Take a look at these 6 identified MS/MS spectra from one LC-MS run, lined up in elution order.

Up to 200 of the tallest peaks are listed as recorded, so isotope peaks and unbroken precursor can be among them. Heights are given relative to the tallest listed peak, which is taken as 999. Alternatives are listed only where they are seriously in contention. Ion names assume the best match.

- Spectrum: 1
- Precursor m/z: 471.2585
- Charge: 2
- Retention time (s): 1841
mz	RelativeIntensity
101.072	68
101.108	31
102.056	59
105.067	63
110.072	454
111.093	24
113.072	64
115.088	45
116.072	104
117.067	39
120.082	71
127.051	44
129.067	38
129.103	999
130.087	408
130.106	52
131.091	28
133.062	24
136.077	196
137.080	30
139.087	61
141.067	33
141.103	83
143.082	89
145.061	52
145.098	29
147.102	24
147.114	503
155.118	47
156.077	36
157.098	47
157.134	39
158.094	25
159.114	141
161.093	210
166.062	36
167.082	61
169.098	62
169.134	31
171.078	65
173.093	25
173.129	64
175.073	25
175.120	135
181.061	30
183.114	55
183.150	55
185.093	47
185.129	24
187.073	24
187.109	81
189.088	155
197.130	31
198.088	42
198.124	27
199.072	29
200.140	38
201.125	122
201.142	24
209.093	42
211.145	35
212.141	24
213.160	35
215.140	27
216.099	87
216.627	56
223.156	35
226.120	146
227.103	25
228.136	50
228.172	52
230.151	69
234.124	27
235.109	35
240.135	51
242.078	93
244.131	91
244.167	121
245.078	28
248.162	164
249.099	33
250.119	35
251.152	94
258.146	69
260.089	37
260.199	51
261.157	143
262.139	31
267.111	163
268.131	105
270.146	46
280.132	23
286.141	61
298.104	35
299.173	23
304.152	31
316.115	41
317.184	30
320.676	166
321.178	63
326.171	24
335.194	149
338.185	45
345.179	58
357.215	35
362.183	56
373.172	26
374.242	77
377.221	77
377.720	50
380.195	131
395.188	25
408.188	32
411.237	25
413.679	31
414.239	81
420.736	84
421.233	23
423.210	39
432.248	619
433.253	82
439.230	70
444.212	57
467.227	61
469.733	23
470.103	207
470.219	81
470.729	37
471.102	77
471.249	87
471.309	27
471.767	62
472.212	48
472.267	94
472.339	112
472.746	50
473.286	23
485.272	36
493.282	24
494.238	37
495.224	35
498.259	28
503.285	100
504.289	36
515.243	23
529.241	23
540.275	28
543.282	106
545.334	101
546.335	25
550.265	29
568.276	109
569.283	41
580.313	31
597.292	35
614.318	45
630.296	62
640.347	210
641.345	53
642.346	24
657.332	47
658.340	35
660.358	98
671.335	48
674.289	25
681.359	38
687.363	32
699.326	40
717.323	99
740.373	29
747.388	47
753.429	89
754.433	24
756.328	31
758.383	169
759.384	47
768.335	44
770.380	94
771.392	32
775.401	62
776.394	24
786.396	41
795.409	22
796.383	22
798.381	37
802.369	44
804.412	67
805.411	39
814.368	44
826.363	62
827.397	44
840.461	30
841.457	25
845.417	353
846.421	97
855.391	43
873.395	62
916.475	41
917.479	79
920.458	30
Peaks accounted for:
147.11	y(1)
261.16	y(2)
374.24	y(3)
503.29	y(4)
640.35	y(5)
320.68	y(5)^2
753.43	y(6)
377.22	y(6)^2
840.46	y(7)
420.74	y(7)^2
189.09	b(2)
439.23	b(4)
568.28	b(5)
681.36	b(6)
795.41	b(7)
129.10	y(1)-18
130.09	y(1)-17
244.13	y(2)-17
357.22	y(3)-17
485.27	y(4)-18
171.08	b(2)-18
550.27	b(5)-18
161.09	a(2)
411.24	a(4)
338.19	int. SLH
362.18	int. LHE-18
380.20	int. LHE
467.23	int. SLHE
493.28	int. LHEL
494.24	int. HELN
101.11	immonium K
102.06	immonium E
110.07	immonium H
130.11	y(1)-18+i
131.09	y(1)-17+i
321.18	y(5)^2+i
377.72	y(6)^2+i
504.29	y(4)+i
569.28	b(5)+i
641.35	y(5)+i
642.35	y(5)+2i
754.43	y(6)+i
Top hit: TSLHELNK
Confidence: 0.99
Other contenders: none found
PTMs: none
Elemental formula: C40H68N12O14
Precursor mass error: +4.9 ppm
Residues the ladder does not order: none

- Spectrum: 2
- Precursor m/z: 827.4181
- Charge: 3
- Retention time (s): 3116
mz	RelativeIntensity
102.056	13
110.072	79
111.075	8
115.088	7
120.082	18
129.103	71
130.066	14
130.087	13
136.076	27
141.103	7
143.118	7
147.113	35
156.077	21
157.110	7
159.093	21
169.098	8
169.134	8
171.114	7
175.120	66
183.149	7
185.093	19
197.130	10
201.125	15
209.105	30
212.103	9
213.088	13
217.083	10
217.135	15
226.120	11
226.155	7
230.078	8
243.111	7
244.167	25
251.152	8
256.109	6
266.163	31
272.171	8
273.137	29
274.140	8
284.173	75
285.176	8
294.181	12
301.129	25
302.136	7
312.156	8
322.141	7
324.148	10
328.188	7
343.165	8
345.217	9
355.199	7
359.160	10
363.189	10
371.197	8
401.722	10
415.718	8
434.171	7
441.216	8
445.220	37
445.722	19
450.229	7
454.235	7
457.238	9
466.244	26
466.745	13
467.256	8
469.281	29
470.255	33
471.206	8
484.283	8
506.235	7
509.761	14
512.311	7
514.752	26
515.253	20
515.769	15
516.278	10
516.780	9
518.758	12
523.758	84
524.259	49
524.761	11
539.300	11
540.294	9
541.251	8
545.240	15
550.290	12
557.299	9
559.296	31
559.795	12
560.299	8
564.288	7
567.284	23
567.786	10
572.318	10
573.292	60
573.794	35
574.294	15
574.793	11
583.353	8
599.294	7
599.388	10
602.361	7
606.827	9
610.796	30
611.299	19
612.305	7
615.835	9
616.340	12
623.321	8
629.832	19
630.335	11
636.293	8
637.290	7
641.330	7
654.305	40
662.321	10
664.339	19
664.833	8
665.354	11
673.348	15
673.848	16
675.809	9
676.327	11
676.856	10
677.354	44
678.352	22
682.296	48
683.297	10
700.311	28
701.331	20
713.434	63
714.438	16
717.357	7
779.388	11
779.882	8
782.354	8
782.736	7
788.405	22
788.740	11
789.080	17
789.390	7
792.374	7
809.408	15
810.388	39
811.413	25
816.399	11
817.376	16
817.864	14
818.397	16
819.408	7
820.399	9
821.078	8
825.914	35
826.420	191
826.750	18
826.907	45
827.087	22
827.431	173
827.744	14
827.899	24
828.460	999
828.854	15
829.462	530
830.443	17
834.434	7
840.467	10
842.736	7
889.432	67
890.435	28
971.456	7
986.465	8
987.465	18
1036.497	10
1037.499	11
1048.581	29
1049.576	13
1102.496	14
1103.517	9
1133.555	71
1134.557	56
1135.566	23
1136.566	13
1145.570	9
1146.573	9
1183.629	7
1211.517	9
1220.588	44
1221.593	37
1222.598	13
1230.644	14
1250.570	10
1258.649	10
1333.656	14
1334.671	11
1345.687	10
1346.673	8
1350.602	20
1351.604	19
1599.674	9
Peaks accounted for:
175.12	y(1)
441.22	y(3)
540.29	y(4)
677.35	y(5)
792.37	y(6)
889.43	y(7)
445.22	y(7)^2
1036.50	y(8)
518.76	y(8)^2
1133.56	y(9)
567.28	y(9)^2
1220.59	y(10)
610.80	y(10)^2
1333.66	y(11)
788.41	y(21)^3
213.09	b(2)
312.16	b(3)
539.30	b(5)
830.44	b(8)
415.72	b(8)^2
523.76	b(10)^2
1145.57	b(11)
573.29	b(11)^2
1258.65	b(12)
629.83	b(12)^2
1345.69	b(13)
673.35	b(13)^2
157.11	y(1)-18
816.40	y(14)-17^2
450.23	b(9)-18^2
514.75	b(10)-18^2
564.29	b(11)-18^2
664.34	b(13)-18^2
185.09	a(2)
821.08	p-17^3
826.75	p^3
102.06	immonium E
110.07	immonium H
120.08	immonium F
111.08	immonium H+i
445.72	y(7)^2+i
515.25	b(10)-18^2+i
524.26	b(10)^2+i
524.76	b(10)^2+2i
567.79	y(9)^2+i
573.79	b(11)^2+i
574.29	b(11)^2+2i
574.79	b(11)^2+3i
611.30	y(10)^2+i
630.34	b(12)^2+i
673.85	b(13)^2+i
678.35	y(5)+i
788.74	y(21)^3+i
789.08	y(21)^3+2i
827.09	p^3+i
890.44	y(7)+i
1037.50	y(8)+i
1134.56	y(9)+i
1135.57	y(9)+2i
1136.57	y(9)+3i
1146.57	b(11)+i
1221.59	y(10)+i
1222.60	y(10)+2i
1334.67	y(11)+i
Top hit: DPVARPGHSEVISPFPDHVHER isolated at M+2
Confidence: 0.99
Other contenders: none found
PTMs: none
Elemental formula: C109H164N34O33
Residues the ladder does not order: A4-R5, P6-H8, S9-E10, H20-E21

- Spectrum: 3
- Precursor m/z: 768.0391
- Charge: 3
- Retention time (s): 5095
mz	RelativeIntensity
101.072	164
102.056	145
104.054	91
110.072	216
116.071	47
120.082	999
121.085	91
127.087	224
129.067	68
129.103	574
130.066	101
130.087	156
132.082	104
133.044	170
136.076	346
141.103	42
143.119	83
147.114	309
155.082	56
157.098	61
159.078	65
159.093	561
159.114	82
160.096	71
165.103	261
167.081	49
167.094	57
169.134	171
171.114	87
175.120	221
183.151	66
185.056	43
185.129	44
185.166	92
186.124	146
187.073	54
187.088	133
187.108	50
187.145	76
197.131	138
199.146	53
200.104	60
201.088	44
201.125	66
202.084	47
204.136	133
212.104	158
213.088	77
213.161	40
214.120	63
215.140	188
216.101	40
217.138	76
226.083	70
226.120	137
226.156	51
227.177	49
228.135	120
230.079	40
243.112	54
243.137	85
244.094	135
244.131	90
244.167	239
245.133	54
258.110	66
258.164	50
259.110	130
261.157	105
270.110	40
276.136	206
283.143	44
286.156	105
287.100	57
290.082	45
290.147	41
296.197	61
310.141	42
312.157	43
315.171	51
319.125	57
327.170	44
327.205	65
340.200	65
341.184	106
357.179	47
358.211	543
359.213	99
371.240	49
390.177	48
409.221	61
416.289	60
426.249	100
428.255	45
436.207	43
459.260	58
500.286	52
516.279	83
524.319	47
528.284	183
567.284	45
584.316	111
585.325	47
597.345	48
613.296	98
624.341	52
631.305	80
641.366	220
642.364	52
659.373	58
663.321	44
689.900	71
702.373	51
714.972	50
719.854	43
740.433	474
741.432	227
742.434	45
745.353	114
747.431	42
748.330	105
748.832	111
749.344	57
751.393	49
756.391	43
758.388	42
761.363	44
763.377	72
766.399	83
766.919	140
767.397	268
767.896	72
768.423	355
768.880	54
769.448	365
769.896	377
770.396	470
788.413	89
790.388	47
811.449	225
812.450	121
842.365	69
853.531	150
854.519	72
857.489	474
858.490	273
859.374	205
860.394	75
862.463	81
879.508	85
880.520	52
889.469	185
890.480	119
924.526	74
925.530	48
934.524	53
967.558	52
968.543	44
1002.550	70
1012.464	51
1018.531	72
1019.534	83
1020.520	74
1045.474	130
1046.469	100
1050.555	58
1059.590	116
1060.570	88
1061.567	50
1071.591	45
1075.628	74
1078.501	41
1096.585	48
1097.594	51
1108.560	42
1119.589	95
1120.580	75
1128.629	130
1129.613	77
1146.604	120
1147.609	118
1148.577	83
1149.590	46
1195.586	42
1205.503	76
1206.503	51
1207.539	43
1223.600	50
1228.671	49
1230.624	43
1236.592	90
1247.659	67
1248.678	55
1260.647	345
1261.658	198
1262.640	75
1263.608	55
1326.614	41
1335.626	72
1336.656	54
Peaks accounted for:
147.11	y(1)
261.16	y(2)
358.21	y(3)
459.26	y(4)
516.28	y(5)
631.31	y(6)
745.35	y(7)
1045.47	y(9)
1205.50	y(10)
186.12	b(2)
528.28	b(5)
641.37	b(6)
740.43	b(7)
967.56	b(9)
129.10	y(1)-18
130.09	y(1)-17
244.13	y(2)-17
340.20	y(3)-18
341.18	y(3)-17
613.30	y(6)-18
842.37	y(8)-17
1078.50	y(19)-17^2
283.14	b(3)-18
624.34	b(6)-17
1012.46	b(18)-17^2
500.29	a(5)
287.10	int. GDN
327.21	int. VLN
357.18	int. LNE
102.06	immonium E
133.04	immonium C(cam)
159.09	immonium W
160.10	immonium W+i
359.21	y(3)+i
642.36	b(6)+i
741.43	b(7)+i
742.43	b(7)+2i
1046.47	y(9)+i
1206.50	y(10)+i
Top hit: KGDNIIVLNEC[Carbamidomethyl]WNNDGTPNK isolated at M+1
Confidence: 0.95
Other contenders: none found
PTMs: carbamidomethylation on C11
Elemental formula: C97H153N29O34S
Residues the ladder does not order: K1-G2, D3-I5, L8-N9, W12-N13

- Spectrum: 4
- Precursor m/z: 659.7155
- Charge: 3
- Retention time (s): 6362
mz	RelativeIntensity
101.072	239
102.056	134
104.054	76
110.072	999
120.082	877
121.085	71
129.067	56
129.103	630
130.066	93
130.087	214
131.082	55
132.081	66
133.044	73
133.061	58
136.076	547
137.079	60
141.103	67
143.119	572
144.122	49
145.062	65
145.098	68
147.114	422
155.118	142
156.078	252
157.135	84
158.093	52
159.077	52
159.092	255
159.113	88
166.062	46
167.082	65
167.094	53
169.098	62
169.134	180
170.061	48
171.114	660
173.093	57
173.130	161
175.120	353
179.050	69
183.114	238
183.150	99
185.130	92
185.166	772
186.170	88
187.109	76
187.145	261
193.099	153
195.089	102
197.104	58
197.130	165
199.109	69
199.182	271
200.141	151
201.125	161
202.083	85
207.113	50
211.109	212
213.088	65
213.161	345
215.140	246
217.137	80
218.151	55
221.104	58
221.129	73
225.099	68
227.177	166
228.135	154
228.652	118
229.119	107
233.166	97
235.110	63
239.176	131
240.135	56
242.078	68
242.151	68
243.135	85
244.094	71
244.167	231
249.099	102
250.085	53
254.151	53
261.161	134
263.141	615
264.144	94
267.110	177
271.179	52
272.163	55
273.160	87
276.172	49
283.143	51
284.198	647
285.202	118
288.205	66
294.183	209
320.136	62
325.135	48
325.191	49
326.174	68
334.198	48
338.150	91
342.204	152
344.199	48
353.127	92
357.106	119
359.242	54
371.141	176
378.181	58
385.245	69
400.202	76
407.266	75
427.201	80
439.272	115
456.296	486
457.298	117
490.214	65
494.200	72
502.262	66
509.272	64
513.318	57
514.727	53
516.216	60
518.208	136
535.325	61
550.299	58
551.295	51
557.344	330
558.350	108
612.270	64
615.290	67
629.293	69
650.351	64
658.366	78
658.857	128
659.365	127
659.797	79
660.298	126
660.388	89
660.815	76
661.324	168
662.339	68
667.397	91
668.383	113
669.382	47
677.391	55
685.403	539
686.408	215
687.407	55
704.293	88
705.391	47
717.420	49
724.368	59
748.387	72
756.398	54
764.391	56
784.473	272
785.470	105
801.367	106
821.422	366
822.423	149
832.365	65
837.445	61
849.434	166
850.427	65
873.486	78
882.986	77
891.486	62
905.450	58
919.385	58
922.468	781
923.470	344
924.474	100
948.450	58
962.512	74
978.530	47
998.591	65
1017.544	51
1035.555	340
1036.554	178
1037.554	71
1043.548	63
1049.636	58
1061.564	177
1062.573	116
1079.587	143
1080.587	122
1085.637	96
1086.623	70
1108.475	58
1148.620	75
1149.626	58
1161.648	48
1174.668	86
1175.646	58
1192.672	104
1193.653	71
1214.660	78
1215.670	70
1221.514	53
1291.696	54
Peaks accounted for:
175.12	y(1)
288.21	y(2)
359.24	y(3)
456.30	y(4)
228.65	y(4)^2
557.34	y(5)
685.40	y(6)
784.47	y(7)
1085.64	y(10)
213.16	b(2)
342.20	b(3)
978.53	b(9)
1079.59	b(10)
1192.67	b(11)
158.09	y(1)-17
271.18	y(2)-17
439.27	y(4)-17
667.40	y(6)-18
668.38	y(6)-17
334.20	y(6)-18^2
873.49	b(8)-18
1061.56	b(10)-18
185.17	a(2)
284.20	int. LLG
101.07	immonium Q
102.06	immonium E
110.07	immonium H
186.17	a(2)+i
285.20	int. LLG+i
457.30	y(4)+i
558.35	y(5)+i
669.38	y(6)-17+i
686.41	y(6)+i
687.41	y(6)+2i
785.47	y(7)+i
1062.57	b(10)-18+i
1080.59	b(10)+i
Top hit: LVELLGHESTLVQTPALR isolated at M+1
Confidence: 0.99
Other contenders: none found
PTMs: none
Elemental formula: C88H150N24O27
Residues the ladder does not order: L1-V2, L4-E8

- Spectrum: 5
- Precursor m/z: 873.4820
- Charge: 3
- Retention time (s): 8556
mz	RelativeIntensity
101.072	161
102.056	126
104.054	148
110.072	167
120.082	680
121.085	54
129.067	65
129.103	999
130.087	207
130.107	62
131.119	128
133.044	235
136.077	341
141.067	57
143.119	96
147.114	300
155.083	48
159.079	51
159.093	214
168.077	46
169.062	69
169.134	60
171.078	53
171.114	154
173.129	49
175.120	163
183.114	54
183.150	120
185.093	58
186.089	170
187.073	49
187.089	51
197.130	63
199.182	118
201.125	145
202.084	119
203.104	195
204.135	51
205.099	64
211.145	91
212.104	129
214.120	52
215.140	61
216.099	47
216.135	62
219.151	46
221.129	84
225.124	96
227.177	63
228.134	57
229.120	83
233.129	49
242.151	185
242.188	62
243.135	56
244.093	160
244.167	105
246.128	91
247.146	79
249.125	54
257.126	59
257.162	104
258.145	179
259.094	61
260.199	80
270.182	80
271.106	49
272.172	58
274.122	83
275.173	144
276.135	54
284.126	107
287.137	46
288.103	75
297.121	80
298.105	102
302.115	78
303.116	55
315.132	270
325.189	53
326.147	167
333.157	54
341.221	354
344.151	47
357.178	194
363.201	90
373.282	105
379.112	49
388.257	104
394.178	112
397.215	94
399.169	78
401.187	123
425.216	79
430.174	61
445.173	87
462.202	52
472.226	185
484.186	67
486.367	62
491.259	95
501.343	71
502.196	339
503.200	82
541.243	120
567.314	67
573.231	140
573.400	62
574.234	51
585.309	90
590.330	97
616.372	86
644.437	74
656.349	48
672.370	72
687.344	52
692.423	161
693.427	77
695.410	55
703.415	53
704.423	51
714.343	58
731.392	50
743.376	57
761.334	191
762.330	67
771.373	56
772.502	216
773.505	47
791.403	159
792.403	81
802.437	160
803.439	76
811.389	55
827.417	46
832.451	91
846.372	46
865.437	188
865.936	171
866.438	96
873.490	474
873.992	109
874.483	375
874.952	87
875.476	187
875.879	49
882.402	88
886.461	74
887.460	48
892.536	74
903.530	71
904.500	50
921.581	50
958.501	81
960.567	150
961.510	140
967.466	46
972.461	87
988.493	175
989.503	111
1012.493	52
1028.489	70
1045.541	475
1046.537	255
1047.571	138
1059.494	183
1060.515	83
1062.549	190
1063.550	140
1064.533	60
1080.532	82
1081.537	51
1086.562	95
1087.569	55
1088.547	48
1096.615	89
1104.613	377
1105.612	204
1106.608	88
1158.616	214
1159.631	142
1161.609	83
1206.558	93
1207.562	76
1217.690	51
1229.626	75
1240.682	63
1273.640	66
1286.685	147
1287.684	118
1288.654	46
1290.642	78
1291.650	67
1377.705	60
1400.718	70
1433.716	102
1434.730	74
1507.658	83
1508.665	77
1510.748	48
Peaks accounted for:
147.11	y(1)
260.20	y(2)
373.28	y(3)
486.37	y(4)
573.40	y(5)
644.44	y(6)
772.50	y(8)
903.53	y(9)
960.57	y(10)
1047.57	y(11)
1104.61	y(12)
1217.69	y(13)
1377.71	y(14)
227.18	b(2)
921.58	b(9)
1240.68	b(12)
1400.72	b(13)
129.10	y(1)-18
130.09	y(1)-17
242.19	y(2)-18
169.13	b(3)-18^2
199.18	a(2)
102.06	immonium E
104.05	immonium M
133.04	immonium C(cam)
130.11	y(1)-18+i
773.51	y(8)+i
1105.61	y(12)+i
1106.61	y(12)+2i
Top hit: LLKPGEIGLTSMC[Carbamidomethyl]IGSGMGAASILIK isolated at M+1
Confidence: 0.90
Other contenders: none found
PTMs: carbamidomethylation on C13
Elemental formula: C114H201N29O34S3
Residues the ladder does not order: K3-L9, T10-M12, G19-A20

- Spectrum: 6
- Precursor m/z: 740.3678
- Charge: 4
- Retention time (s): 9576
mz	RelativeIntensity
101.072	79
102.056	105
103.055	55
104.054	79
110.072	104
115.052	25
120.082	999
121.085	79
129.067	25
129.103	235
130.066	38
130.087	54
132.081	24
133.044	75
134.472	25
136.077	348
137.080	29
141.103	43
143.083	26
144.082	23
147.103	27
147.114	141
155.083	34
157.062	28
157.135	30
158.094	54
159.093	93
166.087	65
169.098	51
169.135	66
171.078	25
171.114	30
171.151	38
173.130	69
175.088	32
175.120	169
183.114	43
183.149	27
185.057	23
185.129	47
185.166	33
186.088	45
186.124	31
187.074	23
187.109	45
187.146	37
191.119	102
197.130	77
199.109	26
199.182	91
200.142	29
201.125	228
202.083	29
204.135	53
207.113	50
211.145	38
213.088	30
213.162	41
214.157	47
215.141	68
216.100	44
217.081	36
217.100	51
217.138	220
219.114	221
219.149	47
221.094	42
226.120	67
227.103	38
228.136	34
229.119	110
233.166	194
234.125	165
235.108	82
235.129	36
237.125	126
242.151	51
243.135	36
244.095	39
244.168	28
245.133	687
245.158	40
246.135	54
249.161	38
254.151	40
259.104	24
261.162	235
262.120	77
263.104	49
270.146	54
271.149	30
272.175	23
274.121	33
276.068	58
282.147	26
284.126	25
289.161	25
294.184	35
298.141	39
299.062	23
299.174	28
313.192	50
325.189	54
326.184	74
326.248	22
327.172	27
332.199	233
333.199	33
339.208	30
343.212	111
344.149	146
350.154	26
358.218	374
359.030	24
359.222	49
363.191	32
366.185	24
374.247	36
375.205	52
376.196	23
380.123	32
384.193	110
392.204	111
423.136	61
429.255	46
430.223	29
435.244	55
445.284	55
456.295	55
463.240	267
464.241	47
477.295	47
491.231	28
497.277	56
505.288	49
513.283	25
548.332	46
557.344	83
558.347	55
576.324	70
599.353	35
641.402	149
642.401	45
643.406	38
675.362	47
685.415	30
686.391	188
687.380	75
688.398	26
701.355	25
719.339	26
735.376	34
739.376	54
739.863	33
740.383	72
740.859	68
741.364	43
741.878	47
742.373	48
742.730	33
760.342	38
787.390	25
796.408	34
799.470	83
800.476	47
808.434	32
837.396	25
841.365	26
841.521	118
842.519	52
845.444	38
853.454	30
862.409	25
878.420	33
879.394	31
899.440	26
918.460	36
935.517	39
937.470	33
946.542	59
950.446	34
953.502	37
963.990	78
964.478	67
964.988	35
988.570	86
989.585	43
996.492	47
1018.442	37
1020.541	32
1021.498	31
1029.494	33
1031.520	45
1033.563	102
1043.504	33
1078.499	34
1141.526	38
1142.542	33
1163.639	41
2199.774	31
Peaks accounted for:
175.12	y(1)
343.21	y(3)
456.30	y(4)
557.34	y(5)
686.39	y(6)
799.47	y(7)
946.54	y(8)
1033.56	y(9)
262.12	b(2)
375.21	b(3)
787.39	b(7)
158.09	y(1)-17
326.18	y(3)-17
964.48	y(16)-18^2
234.13	a(2)
242.15	int. IGA
423.14	int. FC[Carbamidomethyl]D
101.07	immonium Q
102.06	immonium E
110.07	immonium H
120.08	immonium F
133.04	immonium C(cam)
136.08	immonium Y
121.09	immonium F+i
137.08	immonium Y+i
235.13	a(2)+i
558.35	y(5)+i
800.48	y(7)+i
964.99	y(16)-18^2+i
Top hit: NFIGAFHQPEYVFC[Carbamidomethyl]DVSFLETLPAR isolated at M+1
Confidence: 0.90
Other contenders: none found
PTMs: carbamidomethylation on C14
Elemental formula: C138H197N33O38S
Residues the ladder does not order: N1-F2, G4-H7, Q8-V16, P23-A24

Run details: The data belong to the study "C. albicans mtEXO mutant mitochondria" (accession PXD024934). The sample originates from Candida albicans. Conditions of this sample: material: isolated mitochondria; extract: FASP trypsin digest. Digest: trypsin. The peptide ions were fragmented by HCD; the mass spectrometer was LTQ Orbitrap Elite.